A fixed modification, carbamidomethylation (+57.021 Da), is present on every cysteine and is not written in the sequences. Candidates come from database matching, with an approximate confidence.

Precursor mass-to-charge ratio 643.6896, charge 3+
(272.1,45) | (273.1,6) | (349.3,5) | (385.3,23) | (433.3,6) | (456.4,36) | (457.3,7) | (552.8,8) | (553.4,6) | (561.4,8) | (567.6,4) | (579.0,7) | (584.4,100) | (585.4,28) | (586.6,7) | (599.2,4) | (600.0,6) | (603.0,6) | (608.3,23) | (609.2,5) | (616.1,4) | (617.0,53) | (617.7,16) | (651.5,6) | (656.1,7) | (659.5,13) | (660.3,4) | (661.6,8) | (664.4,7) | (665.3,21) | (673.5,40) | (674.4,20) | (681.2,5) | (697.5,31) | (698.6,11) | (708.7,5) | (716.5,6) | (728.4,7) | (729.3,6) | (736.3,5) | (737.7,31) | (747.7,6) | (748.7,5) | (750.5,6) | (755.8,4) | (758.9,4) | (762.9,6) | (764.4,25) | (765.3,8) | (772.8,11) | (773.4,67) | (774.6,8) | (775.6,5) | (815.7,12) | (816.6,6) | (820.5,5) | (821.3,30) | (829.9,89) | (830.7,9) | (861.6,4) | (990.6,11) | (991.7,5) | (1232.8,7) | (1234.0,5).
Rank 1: LYRLDLSENQIQAIPR 99%
PTMs: none
Formula: C85H141N25O26
Theoretical neutral mass: 1928.0480 Da
Precursor mass error: -0.5 ppm
Backbone bonds with an ion: 10 of 15
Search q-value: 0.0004
Species: Gallus gallus
Precursor neutral mass: 1928.047 Da
Order not shown by the fragments: L1-R3, L4-D5, L6-S7, P15-R16
Peak assignments: 272.1 is y(2); 349.3 is y(6)^2; 385.3 is y(3); 433.3 is b(3); 456.4 is y(4); 457.3 is y(4) isotope; 552.8 is b(9)^2; 584.4 is y(5); 585.4 is y(5) isotope; 617.0 is b(10)^2; 661.6 is b(5); 664.4 is b(11)-H2O^2; 673.5 is b(11)^2; 697.5 is y(6); 698.6 is y(6) isotope; 728.4 is b(12)-H2O^2; 737.7 is b(12)^2; 764.4 is b(13)-H2O^2 or b(13)-NH3^2; 772.8 is b(13)^2; 820.5 is b(14)-H2O^2; 829.9 is b(14)^2; 861.6 is b(7); 990.6 is b(8); 991.7 is b(8) isotope; 1232.8 is b(10)

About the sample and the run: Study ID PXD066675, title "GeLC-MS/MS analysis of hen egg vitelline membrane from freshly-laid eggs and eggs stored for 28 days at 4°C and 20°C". The biological source of the sample is Gallus gallus. Conditions of this sample: strain: Lohmann Tradition laying hens; material: egg vitelline membrane; time: 0 days (freshly laid); treatment: none (freshly laid). enzyme=trypsin. MS/MS acquired on LTQ Orbitrap Velos. Fragment masses are of low resolution, good to about 0.5 m/z.